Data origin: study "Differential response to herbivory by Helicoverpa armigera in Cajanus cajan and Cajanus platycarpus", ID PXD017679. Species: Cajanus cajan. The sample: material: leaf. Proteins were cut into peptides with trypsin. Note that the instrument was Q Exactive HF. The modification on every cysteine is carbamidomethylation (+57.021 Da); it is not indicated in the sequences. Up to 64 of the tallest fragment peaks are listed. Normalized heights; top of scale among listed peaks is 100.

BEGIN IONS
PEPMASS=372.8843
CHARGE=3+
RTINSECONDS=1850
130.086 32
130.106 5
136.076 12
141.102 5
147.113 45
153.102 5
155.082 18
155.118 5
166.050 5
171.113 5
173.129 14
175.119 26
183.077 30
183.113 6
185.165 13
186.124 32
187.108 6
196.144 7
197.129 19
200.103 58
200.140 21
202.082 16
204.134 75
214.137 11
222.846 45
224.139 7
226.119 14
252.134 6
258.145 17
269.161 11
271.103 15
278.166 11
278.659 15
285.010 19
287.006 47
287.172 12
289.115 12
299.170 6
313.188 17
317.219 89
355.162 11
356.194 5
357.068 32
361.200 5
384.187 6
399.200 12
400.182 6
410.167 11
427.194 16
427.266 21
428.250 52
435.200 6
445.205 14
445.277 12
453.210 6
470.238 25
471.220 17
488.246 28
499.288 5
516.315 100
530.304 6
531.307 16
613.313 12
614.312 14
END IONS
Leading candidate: AKSNSLAQLGK [99%]
PTMs: none | Molecular formula: C47H85N15O16 | Precursor error: +1.1 ppm | Residues whose order the peaks leave open: A1-K2, N4-S5
Fragment matches: y1 (147.113); y2 (204.134); y3 (317.219); y4 (445.277); y5 (516.315); b2 (200.140); b3 (287.172); b5 (488.246); y1-NH3 (130.086); y2-H2O (186.124); y2-NH3 (187.108); y4-H2O (427.266); y4-NH3 (428.250); y5-NH3 (499.288); b2-NH3 (183.113); b3-H2O (269.161); b4-NH3 (384.187); b5-H2O (470.238); b5-NH3 (471.220); internal-LG (171.113); internal-AQ (200.103); internal-SN (202.082); internal-SNS-H2O (271.103); internal-SNS (289.115); internal-QLG (299.170); internal-LAQ (313.188)